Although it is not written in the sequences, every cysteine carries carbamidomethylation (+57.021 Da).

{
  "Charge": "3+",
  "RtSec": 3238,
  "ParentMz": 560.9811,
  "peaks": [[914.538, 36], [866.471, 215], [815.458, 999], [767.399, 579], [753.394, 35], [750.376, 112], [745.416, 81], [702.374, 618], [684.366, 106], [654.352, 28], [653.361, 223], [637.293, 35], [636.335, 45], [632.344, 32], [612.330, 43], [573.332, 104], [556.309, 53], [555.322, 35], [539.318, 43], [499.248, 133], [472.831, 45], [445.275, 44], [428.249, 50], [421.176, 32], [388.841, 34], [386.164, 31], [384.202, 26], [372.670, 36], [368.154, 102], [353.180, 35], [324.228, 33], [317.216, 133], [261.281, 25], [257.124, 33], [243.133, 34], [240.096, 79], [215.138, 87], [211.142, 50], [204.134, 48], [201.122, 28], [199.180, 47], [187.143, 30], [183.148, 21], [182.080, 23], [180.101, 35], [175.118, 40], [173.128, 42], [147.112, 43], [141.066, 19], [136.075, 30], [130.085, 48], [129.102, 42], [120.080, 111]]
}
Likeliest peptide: IPITNNNVIEQQLGK (very high)
Mods: none
Formula: C73H125N21O24
Intensity explained: 81%
Bonds covered: 12 of 14
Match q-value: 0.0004
Precursor neutral mass: 1679.921 Da
Residues the ladder does not order: I1-P2, T4-N5
Peak identities:
815.458	y7
702.374	y6
767.399	b7
653.361	b6
866.471	b8
317.216	y3
499.248	internal IEQQ
750.376	b7-NH3
684.366	y6-H2O
573.332	y5
368.154	internal EQQ-H2O
215.138	internal IT
556.309	y5-NH3
211.142	b2
428.249	y4-NH3
130.085	y1-NH3
204.134	y2
636.335	b6-NH3
445.275	y4
539.318	b5
147.112	y1
129.102	y1-H2O
914.538	y8
243.133	internal IE
257.124	internal QQ
324.228	b3
386.164	internal EQQ
187.143	internal IT-CO
183.148	a2

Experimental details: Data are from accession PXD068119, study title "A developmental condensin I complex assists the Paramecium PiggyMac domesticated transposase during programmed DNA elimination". Organism of origin: Paramecium tetraurelia. Cleaved with trypsin. The instrument in this experiment was timsTOF Pro 2.